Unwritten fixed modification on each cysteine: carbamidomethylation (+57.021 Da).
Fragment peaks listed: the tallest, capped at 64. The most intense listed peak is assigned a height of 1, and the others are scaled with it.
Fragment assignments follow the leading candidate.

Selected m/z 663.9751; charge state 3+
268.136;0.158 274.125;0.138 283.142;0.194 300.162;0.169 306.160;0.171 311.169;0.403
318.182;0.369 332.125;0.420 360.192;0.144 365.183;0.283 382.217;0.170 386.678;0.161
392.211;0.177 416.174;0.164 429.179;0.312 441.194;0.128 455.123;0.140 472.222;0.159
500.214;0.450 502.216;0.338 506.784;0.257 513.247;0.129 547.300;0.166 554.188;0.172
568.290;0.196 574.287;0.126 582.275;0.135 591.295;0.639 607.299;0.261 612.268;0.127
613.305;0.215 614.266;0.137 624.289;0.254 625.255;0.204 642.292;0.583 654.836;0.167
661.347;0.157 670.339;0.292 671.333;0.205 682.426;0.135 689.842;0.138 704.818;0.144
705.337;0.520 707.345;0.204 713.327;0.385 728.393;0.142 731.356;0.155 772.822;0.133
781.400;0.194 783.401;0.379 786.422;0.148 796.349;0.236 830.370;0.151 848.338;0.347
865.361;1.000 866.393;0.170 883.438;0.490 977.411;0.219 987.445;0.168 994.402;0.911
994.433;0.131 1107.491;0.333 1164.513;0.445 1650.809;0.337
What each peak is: 318.18 [y4+], 591.30 [y6+ +CL], 705.34 [y7+ +N], 865.36 [y8+ +C], 994.40 [y9+ +E], 1107.49 [y10+ +L], 1164.51 [y11+ +G], 311.17 [b3+ +VNP], 513.25 [b5+ +AM], 642.29 [b6+ +E], 713.33 [b7+ +A], 883.44 [b9+ +LG], 848.34 [y8-NH3+], 796.35 [y15-NH3++], 365.18 [b4-NH3+], 624.29 [b6-H2O+], 625.26 [b6-NH3+], 866.39 [b9-NH3+], 283.14 [internal NPA], 332.13 [internal AME], 429.18 [internal PAME], 500.21 [internal PAMEA], 613.31 [internal PAMEAL]
Peptide call: VNPAMEALGLECNCLGGGK [0.99]
PTMs: only the fixed ones | Theoretical neutral mass: 1988.9118 Da | Precursor error: -4.2 ppm | Matched intensity: 56% | Bonds covered: 11 of 18 | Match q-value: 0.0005 | Observed mass: 1988.903 Da | Stretches of unproven order: V1-P3, A4-M5, C14-L15, G16-K19

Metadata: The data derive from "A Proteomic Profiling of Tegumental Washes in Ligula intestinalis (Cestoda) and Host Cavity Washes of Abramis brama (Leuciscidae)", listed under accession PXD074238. Conditions of this sample: extract: PBS wash with protease inhibitors. The enzyme used for digestion was trypsin. Instrument used: timsTOF Pro.